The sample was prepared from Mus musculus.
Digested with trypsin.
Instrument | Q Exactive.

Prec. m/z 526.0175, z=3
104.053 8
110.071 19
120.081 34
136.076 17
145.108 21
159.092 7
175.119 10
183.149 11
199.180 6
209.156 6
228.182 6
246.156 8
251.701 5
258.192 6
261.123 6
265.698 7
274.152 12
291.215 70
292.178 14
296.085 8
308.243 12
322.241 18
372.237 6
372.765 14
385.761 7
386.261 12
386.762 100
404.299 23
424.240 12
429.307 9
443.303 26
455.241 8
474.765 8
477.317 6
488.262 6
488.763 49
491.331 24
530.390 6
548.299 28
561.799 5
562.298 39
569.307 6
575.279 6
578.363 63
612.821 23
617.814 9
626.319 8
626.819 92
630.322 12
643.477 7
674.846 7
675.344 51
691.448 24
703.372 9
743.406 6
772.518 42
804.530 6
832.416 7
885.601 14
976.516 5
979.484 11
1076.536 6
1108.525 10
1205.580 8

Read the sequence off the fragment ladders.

The precursor ion (m/z 526.0175, charge 3+) has a neutral mass of 1575.031 Da.

Starting from water plus a proton (19.018), the y series reads from the C-terminus:
y1 291.215: +272.197 = K(+144.10)
y2 404.299: +113.084 = L/I
y3 491.331: +87.032 = S
y4 578.363: +87.032 = S
y5 691.448: +113.085 = L/I
y6 804.530: +113.082 = L/I
Between the last y ion and the whole peptide (MH+): 771.51 = residues not identified by this step

The b series goes from the N-terminus, and its starting value is a proton (1.007):
b2 530.390: +529.383 = a gap that fits K(+144.10) + L/I, after taking off the terminal +144.10 (order open)
b3 643.477: +113.087 = L/I
b4 772.518: +129.041 = E
b5 885.601: +113.083 = L/I

These singly charged ions give only part of the sequence: <gap 529.383>LELLSSLK[+144.1021]. Any L could be I.

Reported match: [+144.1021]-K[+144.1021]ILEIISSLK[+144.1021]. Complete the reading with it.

- [+144.1021]-K[+144.1021]I: calculated 529.383, observed 529.383
Its calculated mass is 1575.034 Da, and the precursor gives 1575.031.

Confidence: 99%
Assignments:
| m/z | ion |
|---|---|
| 145.108 | cleaved tag |
| 209.156 | b1++ |
| 265.698 | b2++ |
| 291.215 | y1+ |
| 322.241 | b3++ |
| 386.762 | b4++ |
| 404.299 | y2+ |
| 443.303 | b5++ |
| 491.331 | y3+ |
| 530.390 | b2+ |
| 578.363 | y4+ |
| 643.477 | b3+ |
| 691.448 | y5+ |
| 772.518 | b4+ |
| 804.530 | y6+ |
| 885.601 | b5+ |